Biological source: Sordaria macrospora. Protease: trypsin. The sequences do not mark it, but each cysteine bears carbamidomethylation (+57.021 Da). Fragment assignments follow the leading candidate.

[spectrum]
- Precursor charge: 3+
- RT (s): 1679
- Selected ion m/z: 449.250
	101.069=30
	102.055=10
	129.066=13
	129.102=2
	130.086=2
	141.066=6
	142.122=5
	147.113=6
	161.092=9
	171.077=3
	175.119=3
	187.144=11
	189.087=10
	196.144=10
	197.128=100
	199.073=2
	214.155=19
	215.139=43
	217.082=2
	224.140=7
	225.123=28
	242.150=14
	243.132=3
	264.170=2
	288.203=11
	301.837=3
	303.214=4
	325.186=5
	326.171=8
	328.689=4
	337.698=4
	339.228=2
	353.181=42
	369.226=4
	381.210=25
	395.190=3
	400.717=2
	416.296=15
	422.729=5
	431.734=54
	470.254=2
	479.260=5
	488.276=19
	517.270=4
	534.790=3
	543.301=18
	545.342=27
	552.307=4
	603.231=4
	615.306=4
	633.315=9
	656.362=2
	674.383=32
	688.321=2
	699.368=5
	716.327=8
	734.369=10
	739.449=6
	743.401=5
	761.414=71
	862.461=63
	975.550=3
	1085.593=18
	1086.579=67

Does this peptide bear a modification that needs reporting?
No.

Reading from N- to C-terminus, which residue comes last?
It is lysine (K).

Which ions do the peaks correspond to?
y6 (761.414), y9-NH3 (1086.579), y7 (862.461), y7^2+ (431.734), a2 (215.139), b3-H2O (353.181), y5 (674.383), immonium Q (101.069), b2-H2O (225.123), y4 (545.342), y6^2+ (381.210), y8^2+ (488.276), internal-LQ-CO (214.155), y9-H2O^2+ (543.301), y9-H2O (1085.593), y3 (416.296), internal-LQ (242.150), a1 (102.055), internal-TS (189.087), internal-TS-CO (161.092), y1 (147.113), y6-H2O (743.401), y7-H2O^2+ (422.729), y2 (303.214), y5-H2O^2+ (328.689), y9^2+ (552.307), y5^2+ (337.698), b2 (243.132), internal-TS-H2O (171.077), y8 (975.550), y1-NH3 (130.086), internal-SE-H2O (199.073), y5-H2O (656.362), y4-H2O^2+ (264.170), internal-SE (217.082), y1-H2O (129.102)

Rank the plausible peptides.
  ELQITSEELRK (0.99)

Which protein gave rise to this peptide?
G domain-containing protein (SMACR_06945, A0A8S8ZGE2), residues 244 to 254.

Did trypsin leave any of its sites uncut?
Cleavage was missed after R10, for a total of 1.

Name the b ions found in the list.
b2.